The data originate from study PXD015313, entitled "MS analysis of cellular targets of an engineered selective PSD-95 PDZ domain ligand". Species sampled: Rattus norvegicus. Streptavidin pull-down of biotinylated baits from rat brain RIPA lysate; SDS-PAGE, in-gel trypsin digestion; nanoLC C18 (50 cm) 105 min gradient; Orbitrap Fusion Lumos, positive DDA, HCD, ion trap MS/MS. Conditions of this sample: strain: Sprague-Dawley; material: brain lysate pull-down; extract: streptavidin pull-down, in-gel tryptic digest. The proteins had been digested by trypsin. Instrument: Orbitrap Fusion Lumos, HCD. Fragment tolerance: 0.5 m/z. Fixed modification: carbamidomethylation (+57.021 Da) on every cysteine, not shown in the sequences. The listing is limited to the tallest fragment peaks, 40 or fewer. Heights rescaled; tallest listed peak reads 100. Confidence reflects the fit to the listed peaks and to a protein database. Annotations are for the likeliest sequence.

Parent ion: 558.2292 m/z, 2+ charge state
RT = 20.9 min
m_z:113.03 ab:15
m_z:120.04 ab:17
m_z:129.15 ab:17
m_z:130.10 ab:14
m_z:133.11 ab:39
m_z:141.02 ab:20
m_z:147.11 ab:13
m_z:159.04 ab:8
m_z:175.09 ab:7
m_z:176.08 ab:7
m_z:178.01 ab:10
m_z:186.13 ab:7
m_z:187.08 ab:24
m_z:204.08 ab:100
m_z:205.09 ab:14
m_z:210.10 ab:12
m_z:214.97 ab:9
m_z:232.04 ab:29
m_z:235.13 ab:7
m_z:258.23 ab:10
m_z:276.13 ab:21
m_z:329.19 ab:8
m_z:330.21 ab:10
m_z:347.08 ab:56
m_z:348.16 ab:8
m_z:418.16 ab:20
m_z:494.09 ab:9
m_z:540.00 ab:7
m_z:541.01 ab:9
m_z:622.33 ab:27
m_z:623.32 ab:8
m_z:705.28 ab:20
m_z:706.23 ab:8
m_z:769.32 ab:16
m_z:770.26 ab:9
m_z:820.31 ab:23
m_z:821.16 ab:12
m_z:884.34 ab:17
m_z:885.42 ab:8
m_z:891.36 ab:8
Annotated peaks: 147.11 -> y1, 276.13 -> y2, 418.16 -> y4, 622.33 -> y6, 769.32 -> y7, 884.34 -> y8, 232.04 -> b2, 494.09 -> b4, 129.15 -> y1-H2O, 330.21 -> y3-NH3, 133.11 -> a1, 204.08 -> a2, 347.08 -> b3 or y3, 120.04 -> Imm-F, 623.32 -> y6 iso1, 770.26 -> y7 iso1, 885.42 -> y8 iso1
Possible sequences: {"CADFGM[Oxidation]AAEK": "99%"}
PTMs: oxidation on M6; Monoisotopic mass: 1114.4423 Da; Precursor mass error: +1.4 ppm; Share of listed intensity explained: 61%; Backbone bonds with an ion: 6 of 9; Organism: Rattus norvegicus; Order not shown by the fragments: C1-A2, G5-M6